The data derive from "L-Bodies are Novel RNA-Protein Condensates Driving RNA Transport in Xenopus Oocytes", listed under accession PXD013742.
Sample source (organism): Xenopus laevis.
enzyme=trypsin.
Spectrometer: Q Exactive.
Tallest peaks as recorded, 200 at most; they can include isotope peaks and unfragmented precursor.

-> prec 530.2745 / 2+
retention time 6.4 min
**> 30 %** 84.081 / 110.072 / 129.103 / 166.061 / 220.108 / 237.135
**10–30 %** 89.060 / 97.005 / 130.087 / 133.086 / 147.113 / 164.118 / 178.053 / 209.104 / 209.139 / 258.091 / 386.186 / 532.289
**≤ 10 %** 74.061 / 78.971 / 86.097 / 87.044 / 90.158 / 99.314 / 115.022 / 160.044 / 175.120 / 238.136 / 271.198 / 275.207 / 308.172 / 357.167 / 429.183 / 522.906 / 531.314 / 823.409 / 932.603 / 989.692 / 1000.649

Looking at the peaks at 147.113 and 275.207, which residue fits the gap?
The residue matching the gap of 128.094 is lysine (K), residue mass 128.095.

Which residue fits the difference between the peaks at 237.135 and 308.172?
Measured gap 71.037 versus residue mass 71.037: a match to alanine (A).

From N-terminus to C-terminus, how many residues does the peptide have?
Its length is 9 residues.

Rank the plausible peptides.
VHAGYPC[Carbamidomethyl]KK
ID confidence: confident

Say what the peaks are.
84.081 (Imm-K-NH3); 110.072 (Imm-H); 129.103 (y1-H2O); 130.087 (y1-NH3); 147.113 (y1); 209.139 (a2); 237.135 (b2); 238.136 (b2 M+1); 275.207 (y2); 308.172 (b3); 386.186 (int. PC[Carbamidomethyl]K); 532.289 (y4); 823.409 (y7)

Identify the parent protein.
Transcription factor IIIA (gtf3a, P03001), residues 180 to 188 (not unique: other genes encoding it, 1).

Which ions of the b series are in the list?
b2 and b3.